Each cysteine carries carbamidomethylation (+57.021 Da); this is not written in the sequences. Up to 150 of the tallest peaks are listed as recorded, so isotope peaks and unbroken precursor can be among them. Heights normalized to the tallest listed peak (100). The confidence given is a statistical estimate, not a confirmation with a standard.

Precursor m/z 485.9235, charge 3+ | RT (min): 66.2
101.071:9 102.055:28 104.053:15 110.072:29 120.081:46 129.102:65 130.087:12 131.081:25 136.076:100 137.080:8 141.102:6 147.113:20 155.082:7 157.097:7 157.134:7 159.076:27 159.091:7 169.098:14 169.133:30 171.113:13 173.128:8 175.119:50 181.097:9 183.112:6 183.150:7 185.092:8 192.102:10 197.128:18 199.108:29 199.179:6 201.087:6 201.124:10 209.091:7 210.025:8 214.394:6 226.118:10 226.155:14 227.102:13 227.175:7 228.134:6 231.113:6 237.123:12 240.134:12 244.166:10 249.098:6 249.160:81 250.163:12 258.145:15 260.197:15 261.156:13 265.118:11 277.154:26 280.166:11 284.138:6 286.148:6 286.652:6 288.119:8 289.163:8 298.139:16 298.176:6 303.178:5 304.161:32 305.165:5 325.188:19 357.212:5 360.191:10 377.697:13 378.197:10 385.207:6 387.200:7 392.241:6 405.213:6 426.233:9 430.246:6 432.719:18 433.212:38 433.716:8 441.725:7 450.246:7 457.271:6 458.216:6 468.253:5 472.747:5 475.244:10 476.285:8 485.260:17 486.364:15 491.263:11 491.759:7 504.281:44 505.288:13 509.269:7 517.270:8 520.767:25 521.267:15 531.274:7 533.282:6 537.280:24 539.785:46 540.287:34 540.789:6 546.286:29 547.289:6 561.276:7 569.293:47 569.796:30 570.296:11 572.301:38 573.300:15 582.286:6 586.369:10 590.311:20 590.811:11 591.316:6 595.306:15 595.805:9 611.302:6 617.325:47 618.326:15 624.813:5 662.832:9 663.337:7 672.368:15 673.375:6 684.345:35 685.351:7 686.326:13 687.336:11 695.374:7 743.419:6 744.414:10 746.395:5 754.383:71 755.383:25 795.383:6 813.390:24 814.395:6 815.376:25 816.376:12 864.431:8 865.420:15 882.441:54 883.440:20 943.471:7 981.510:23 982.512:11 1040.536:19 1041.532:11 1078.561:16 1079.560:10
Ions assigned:
y1+ +R: 175.12
y2+ +E: 304.16
y4+ +LE: 546.29
y5+ +A: 617.33
y6+ +H: 754.38
y6++: 377.70
y7+ +Q: 882.44
y7++: 441.73
y8+ +V: 981.51
y8++: 491.26
y9+ +P: 1078.56
y9++: 539.79
y10++ +T: 590.31
b2+ +IY: 277.15
y2-H2O+: 286.15
y7-H2O+: 864.43
y7-NH3+: 865.42
y7-H2O++: 432.72
y9-NH3++: 531.27
y11-H2O++: 662.83
b3-H2O+: 360.19
a2+: 249.16
internal-PV-CO: 169.13
internal-TP-CO: 171.11
internal-TP-H2O: 181.10
internal-PV: 197.13
internal-TP: 199.11
internal-VQ: 228.13
internal-YT-CO: 237.12
internal-YT: 265.12
internal-TPV-H2O: 280.17
internal-TPV: 298.18
internal-PVQ: 325.19
internal-TPVQ: 426.23
internal-QHAL: 450.25
internal-PVQHA: 533.28
Imm-Q: 101.07
Imm-E: 102.06
Imm-H: 110.07
Imm-Y: 136.08
Imm-Y isotope: 137.08
a2+ isotope: 250.16
y2+ isotope: 305.17
y6++ isotope: 378.20
y9++ isotope: 540.29
y9++ 2nd isotope: 540.79
y4+ isotope: 547.29
y10++ isotope: 590.81
y10++ 2nd isotope: 591.32
y5+ isotope: 618.33
y11-H2O++ isotope: 663.34
y6+ isotope: 755.38
y7+ isotope: 883.44
y8+ isotope: 982.51
y9+ isotope: 1079.56
Peptide: IYTPVQHALEER
Estimated confidence: very strong, 99%
PTMs: none; Precursor error: -2.1 ppm; Intensity explained: 48%; Observed mass: 1454.749 Da; Order not shown by the fragments: I1-Y2, L9-E10

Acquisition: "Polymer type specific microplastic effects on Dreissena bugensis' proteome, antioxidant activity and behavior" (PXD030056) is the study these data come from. The specimen is from Dreissena rostriformis bugensis. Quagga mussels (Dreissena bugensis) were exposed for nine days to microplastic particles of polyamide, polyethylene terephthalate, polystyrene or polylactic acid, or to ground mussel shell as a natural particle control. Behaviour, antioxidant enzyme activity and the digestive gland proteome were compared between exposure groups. Recorded for this sample: material: digestive gland. The enzyme used for digestion was trypsin. What were the spectra measured on? Q Exactive HF-X.